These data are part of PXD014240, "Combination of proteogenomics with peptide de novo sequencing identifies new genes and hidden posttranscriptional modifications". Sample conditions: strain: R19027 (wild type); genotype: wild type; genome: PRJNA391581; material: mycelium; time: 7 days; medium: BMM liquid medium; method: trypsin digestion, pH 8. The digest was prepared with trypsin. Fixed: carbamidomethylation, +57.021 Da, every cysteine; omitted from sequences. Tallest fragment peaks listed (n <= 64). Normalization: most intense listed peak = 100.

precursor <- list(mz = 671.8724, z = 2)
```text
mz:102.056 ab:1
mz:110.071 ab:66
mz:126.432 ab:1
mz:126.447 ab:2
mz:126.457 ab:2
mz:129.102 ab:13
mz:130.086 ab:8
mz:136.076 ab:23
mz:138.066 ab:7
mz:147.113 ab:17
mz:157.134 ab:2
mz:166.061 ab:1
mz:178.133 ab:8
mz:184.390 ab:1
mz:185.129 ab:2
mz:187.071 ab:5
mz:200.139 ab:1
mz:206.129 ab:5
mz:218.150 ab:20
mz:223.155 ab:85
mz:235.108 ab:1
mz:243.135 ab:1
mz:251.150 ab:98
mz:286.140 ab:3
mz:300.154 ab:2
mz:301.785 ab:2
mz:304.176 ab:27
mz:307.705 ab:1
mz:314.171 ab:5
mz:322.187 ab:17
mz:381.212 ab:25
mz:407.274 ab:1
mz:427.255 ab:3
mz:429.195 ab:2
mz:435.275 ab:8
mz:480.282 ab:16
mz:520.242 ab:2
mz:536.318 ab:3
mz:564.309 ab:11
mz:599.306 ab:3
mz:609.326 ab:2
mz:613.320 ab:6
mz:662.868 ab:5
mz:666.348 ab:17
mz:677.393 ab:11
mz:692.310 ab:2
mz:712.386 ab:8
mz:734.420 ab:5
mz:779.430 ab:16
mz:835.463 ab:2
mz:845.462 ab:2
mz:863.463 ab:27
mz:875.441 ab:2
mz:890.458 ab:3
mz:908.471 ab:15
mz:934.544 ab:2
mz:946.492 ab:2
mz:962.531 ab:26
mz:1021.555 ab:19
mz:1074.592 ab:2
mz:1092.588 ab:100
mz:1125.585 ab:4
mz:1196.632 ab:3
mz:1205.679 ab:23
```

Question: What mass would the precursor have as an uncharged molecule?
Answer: It is 1341.730 Da, since (m/z − 1.00728) × 2 gives that value.

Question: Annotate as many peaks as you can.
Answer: 102.06 -> E immonium; 110.07 -> H immonium; 129.10 -> y1-H2O; 130.09 -> y1-NH3; 136.08 -> Y immonium; 147.11 -> y1; 157.13 -> int. LA-CO; 185.13 -> int. LA; 187.07 -> int. GE; 200.14 -> y2-H2O; 218.15 -> y2; 223.16 -> a2; 235.11 -> int. YA; 243.14 -> int. LE; 251.15 -> b2; 286.14 -> int. GEV; 300.15 -> int. EIG; 304.18 -> b3-H2O; 314.17 -> int. ALE; 322.19 -> b3; 381.21 -> y3; 407.27 -> a4; 427.26 -> int. LALE; 429.20 -> int. EIGE; 435.28 -> b4; 480.28 -> y4; 536.32 -> a5; 564.31 -> b5; 609.33 -> y5; 662.87 -> precursor-H2O 2+; 666.35 -> y6; 677.39 -> b6; 734.42 -> b7; 779.43 -> y7; 835.46 -> a8; 863.46 -> b8; 890.46 -> y8-H2O; 908.47 -> y8; 962.53 -> b9; 1021.56 -> y9; 1074.59 -> y10-H2O; 1092.59 -> y10; 1125.59 -> b10; 1196.63 -> b11; 1205.68 -> y11

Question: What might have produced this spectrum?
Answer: HLALEIGEVYAK
Certainty: confident, 99%

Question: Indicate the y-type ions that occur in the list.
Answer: y1, y2, y3, y4, y5, y6, y7, y8, y9, y10 and y11.